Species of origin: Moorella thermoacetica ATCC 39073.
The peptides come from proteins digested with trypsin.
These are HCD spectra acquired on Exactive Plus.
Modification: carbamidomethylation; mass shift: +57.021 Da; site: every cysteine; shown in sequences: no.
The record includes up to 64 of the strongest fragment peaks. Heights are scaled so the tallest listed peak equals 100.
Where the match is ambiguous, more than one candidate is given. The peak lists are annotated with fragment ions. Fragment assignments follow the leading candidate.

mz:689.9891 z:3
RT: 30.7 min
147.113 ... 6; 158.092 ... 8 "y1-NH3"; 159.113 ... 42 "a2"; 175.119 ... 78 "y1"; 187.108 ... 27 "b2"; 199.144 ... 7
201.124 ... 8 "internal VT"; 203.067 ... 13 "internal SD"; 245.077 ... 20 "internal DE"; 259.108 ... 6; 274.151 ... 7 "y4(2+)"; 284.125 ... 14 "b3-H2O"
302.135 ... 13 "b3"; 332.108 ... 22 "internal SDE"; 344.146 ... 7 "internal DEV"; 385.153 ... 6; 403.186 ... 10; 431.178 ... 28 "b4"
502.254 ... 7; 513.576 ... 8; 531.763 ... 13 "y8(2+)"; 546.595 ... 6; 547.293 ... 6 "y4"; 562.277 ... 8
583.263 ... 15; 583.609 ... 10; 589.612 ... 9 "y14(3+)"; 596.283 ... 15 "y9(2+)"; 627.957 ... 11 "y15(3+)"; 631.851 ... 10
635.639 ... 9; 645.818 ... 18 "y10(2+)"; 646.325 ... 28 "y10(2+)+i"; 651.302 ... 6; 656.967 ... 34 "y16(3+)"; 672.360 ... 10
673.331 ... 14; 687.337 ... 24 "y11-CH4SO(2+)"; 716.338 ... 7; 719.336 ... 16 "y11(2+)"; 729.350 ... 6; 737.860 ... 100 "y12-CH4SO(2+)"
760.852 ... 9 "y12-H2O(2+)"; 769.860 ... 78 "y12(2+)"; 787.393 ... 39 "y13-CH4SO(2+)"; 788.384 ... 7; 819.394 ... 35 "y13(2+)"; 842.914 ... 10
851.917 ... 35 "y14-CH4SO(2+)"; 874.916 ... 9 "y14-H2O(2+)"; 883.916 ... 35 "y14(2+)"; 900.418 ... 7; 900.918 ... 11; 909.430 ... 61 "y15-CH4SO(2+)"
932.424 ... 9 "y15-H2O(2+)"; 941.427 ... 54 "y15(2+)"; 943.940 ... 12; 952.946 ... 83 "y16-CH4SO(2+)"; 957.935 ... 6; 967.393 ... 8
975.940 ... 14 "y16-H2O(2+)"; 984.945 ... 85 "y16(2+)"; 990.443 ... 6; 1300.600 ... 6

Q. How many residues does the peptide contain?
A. Length: 17 residues.

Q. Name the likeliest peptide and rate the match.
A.
1. VSDEVTM(ox)VEKEEETRDR (prob. 0.99)